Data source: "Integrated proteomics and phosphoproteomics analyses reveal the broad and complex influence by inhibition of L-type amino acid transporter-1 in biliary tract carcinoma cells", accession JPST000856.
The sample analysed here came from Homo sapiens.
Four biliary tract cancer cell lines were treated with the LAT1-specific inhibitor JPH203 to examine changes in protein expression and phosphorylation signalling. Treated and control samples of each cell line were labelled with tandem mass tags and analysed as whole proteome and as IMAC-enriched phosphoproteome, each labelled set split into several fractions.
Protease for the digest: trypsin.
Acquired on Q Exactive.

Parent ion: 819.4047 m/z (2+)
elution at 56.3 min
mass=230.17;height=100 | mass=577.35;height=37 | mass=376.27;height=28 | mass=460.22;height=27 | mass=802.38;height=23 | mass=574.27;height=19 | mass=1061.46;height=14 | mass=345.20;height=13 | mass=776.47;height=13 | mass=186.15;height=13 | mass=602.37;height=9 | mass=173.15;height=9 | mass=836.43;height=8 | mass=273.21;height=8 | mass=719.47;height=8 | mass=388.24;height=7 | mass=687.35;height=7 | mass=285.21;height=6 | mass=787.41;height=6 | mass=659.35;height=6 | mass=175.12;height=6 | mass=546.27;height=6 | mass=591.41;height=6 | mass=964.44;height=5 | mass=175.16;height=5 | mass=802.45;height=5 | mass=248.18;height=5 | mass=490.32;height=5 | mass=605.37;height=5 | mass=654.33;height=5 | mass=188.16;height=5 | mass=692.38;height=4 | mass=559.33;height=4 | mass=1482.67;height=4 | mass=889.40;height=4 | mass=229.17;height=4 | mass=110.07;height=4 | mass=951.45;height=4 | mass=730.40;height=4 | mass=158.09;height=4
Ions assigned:
  376.27 y1 +K[+229.1629]
  490.32 y2 +N
  577.35 y3 +S
  692.38 y4 +N[+0.9840]
  836.43 y6 +SG
  951.45 y7 +D
  345.20 b1 +[+229.1629]-D
  460.22 b2 +D
  574.27 b3 +N
  687.35 b4 +L
  802.38 b5 +D
  889.40 b6 +S
  1061.46 b8 +GN[+0.9840]
  546.27 a3
  659.35 a4
  230.17 whole tag
Suggested sequence: [+229.1629]-DDNLDSGN[+0.9840]SNK[+229.1629] 0.99
Modified residues: a TMT 6/10/11-plex tag on the N-terminus, deamidation on N8 and a TMT 6/10/11-plex tag on K11; Theoretical neutral mass: 1636.7946 Da; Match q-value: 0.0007; Protein match: Midasin (MDN1, Q9NU22); Residues: 4813-4823; Species: Homo sapiens